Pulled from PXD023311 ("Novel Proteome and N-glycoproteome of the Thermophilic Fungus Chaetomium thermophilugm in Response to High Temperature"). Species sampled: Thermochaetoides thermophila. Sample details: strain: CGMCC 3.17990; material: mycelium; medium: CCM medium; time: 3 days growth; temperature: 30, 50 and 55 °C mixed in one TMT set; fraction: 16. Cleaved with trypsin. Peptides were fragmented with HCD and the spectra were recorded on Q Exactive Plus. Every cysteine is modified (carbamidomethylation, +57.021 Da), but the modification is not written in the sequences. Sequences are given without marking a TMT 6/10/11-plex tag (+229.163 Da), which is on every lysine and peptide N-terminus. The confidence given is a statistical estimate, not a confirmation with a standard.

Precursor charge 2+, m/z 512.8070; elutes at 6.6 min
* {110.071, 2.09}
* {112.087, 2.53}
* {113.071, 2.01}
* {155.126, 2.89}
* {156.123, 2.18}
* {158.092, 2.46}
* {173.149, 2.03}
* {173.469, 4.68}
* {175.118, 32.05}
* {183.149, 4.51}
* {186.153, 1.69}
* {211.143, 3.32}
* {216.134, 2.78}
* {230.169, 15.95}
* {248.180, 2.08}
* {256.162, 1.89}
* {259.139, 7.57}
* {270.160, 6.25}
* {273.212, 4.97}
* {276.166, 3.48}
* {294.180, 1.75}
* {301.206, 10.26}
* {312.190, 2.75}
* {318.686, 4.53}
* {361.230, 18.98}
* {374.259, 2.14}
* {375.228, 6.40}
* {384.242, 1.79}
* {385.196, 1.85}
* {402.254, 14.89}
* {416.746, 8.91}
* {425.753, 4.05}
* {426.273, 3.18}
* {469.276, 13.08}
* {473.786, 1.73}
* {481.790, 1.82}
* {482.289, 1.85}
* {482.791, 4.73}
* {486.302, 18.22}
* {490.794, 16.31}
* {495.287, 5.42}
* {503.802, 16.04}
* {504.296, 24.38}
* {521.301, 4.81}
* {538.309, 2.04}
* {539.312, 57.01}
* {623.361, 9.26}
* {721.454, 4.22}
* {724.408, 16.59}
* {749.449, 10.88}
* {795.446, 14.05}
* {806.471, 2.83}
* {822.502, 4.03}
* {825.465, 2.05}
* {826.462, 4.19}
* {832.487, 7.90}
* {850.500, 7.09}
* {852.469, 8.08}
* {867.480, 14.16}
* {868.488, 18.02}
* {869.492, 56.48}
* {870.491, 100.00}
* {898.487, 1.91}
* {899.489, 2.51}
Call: ATHPLTR (0.99)
Modified residues: only the fixed ones
Chemical formula: C42[13C]4H78N13[15N]O12
Calculated monoisotopic mass: 1023.6028 Da
Backbone bonds with an ion: 6 of 6
From protein: Orotidine 5'-phosphate decarboxylase (CTHT_0006880, G0RYJ1)
Residues: 20-26
Taxon: Chaetomium thermophilum
Fragment annotation:
imm(H) 110.071
imm(R-NH3) 112.087
y1-NH3 158.092
y1 175.118
internal-PL-CO 183.149
internal-PL 211.143
intact tag 230.169
y2-NH3 259.139
a1 273.212
y2 276.166
internal-PLT-H2O 294.180
b1 301.206
internal-PLT 312.190
b4^2 318.686
a2 374.259
b5^2 375.228
b2-H2O 384.242
b2 402.254
b6-H2O^2 416.746
b6^2 425.753
y4-NH3 469.276
y4 486.302
parent-H2O^2 503.802
parent-NH3^2 504.296
b3-H2O 521.301
b3 539.312
y5 623.361
a5 721.454
y6 724.408
b5 749.449
a6 822.502
b6-H2O 832.487
b6 850.500